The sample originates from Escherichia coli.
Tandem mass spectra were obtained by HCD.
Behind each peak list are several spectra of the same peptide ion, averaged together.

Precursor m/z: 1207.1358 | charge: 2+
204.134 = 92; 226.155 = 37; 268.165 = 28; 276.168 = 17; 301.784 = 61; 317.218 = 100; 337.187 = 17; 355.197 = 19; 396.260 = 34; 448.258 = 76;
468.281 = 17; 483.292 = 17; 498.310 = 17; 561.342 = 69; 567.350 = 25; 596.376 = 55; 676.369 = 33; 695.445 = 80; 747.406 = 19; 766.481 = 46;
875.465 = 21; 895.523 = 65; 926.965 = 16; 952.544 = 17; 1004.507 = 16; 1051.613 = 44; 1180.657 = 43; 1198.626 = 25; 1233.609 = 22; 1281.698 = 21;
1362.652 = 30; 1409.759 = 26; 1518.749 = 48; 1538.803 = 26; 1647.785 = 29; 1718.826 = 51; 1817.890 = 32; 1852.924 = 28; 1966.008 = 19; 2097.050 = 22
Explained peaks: y_2+ +GK = 204.134; y_3+ +I = 317.218; y_4+ +M = 448.258; y_5+ +L = 561.342; y_6+ +D = 676.369; y_7+ +A = 747.406; y_8+ +Q = 875.465; y_9+ +E = 1004.507; y_11+ +TQ = 1233.609; y_12+ +E = 1362.652; y_14+ +GV = 1518.749; y_15+ +E = 1647.785; y_16+ +A = 1718.826; y_17+ +V = 1817.890; b_2+ +KP = 226.155; b_4+ +GL = 396.260; b_5+ +S = 483.292; b_6+ +I = 596.376; b_7+ +V = 695.445; b_8+ +A = 766.481; b_9+ +E = 895.523; b_10+ +G = 952.544; b_11+ +V = 1051.613; b_12+ +E = 1180.657; b_13+ +T = 1281.698; b_14+ +Q = 1409.759; b_15+ +E = 1538.803; b_18+ +QAD = 1852.924; b_18++ = 926.965; b_19+ +L = 1966.008; b_20+ +M = 2097.050; precursor-NH3++ = 1198.626; internal PGL = 268.165; internal PGLS = 355.197; internal PGLSI = 468.281; internal PGLSIV = 567.350
Rank 1: KPGLSIVAEGVETQEQADLMIGK
Confidence: very strong
Modifications: none; Elemental formula: C104H177N27O36S; Explained intensity: 92%; Backbone bonds with an ion: 19 of 22; Protein match: Cyclic di-GMP phosphodiesterase PdeL (pdeL, P21514); Species: Escherichia coli